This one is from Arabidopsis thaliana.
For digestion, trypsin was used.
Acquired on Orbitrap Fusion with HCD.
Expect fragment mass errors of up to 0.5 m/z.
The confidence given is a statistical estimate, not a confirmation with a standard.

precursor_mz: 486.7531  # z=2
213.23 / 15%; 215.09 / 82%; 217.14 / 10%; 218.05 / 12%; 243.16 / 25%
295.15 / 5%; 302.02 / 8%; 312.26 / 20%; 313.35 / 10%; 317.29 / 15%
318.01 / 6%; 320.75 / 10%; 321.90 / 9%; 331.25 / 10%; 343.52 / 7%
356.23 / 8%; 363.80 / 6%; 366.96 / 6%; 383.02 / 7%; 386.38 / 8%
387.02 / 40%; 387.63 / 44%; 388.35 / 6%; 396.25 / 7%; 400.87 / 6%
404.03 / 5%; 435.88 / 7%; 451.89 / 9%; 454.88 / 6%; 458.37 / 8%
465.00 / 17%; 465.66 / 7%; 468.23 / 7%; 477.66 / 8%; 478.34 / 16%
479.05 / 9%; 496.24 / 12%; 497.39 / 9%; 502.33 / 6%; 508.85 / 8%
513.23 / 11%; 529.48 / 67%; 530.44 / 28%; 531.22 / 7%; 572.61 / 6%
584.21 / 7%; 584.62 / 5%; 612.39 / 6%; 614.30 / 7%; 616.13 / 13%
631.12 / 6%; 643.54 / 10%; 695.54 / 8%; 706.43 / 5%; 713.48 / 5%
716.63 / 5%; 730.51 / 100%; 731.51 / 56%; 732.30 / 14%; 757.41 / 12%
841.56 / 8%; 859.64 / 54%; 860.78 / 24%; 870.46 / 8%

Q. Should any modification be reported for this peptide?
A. Modifications to report: none.

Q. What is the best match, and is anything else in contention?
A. LESNPDVAK
Est. probability: 98%
Competing matches: none close

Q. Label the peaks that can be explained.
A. 215.09 is a2, 218.05 is y2, 243.16 is b2, 312.26 is b3-H2O, 317.29 is y3, 477.66 is parent-H2O(2+), 529.48 is y5, 530.44 is y5 M+1, 643.54 is y6, 713.48 is y7-NH3, 730.51 is y7, 731.51 is y7 M+1, 841.56 is y8-H2O, 859.64 is y8, 860.78 is y8 M+1

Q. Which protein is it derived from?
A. Small ribosomal subunit protein mS81 (rPPR8) (At5g15980, Q8LPF1), residues 126 to 134; the same sequence is also encoded elsewhere (other genes: 4).

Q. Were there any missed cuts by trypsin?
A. Count: 0.

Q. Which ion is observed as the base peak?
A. The annotation at m/z 730.51 is y7, which stands for the last 7 residues (SNPDVAK), charge 1+.